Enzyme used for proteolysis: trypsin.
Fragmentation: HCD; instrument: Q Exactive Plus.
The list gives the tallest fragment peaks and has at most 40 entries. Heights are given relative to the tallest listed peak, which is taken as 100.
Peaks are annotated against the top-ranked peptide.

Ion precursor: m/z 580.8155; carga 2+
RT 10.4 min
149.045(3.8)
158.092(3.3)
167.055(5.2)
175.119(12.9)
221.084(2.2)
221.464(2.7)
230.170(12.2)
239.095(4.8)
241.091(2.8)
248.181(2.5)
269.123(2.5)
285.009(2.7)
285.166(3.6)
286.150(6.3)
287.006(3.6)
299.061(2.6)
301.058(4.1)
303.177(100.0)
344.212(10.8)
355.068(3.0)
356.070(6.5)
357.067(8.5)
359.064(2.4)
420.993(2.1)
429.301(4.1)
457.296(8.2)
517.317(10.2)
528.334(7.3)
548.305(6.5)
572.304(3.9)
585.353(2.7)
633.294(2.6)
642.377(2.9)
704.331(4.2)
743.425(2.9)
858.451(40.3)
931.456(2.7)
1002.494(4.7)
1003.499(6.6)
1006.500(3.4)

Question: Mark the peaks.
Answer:
ion	m/z
y1 +R	175.12
y2 +Q	303.18
y6	633.29
y7 +A	704.33
b1 +(+229.16)-N	344.21
b2 +L	457.30
b3 +A	528.33
b4 +G	585.35
b5 +G	642.38
b6 +T	743.43
b7 +D	858.45
y1-NH3	158.09
y2-H2O	285.17
y2-NH3	286.15
a2	429.30
prec-NH3²⁺	572.30
intact tag	230.17

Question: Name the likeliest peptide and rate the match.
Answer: (+229.16)-NLAGGTDQR
Chance of being right: 99%

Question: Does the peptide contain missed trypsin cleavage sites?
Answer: Count: 0.

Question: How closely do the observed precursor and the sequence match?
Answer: The expected m/z is 580.8147, making the error +1.4 ppm.

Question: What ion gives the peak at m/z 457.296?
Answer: m/z 457.296 = b2; the first 2 residues (NL), charge 1+.

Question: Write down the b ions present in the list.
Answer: b1, b2, b3, b4, b5, b6 and b7.